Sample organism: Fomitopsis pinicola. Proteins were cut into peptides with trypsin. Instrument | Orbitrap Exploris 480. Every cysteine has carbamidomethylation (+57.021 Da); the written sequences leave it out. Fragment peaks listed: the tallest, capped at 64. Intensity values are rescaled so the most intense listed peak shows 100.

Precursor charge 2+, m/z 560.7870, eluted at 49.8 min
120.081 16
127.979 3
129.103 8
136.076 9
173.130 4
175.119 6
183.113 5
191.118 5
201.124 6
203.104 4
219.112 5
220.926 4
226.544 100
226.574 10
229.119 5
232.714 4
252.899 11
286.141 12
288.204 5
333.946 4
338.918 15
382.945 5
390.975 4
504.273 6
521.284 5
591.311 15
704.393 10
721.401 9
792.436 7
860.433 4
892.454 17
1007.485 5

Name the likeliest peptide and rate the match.
LDGMISSELR
Confidence in the match: 99%

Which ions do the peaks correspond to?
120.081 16 ?
127.979 3 ?
129.103 8 ?
136.076 9 ?
173.130 4 ?
175.119 6 y1+
183.113 5 ?
191.118 5 ?
201.124 6 a2+
203.104 4 ?
219.112 5 ?
220.926 4 ?
226.544 100 ?
226.574 10 ?
229.119 5 b2+
232.714 4 ?
252.899 11 ?
286.141 12 b3+
288.204 5 y2+
333.946 4 ?
338.918 15 ?
382.945 5 ?
390.975 4 ?
504.273 6 ?
521.284 5 ?
591.311 15 y5+
704.393 10 y6+
721.401 9 ?
792.436 7 ?
860.433 4 ?
892.454 17 y8+
1007.485 5 y9+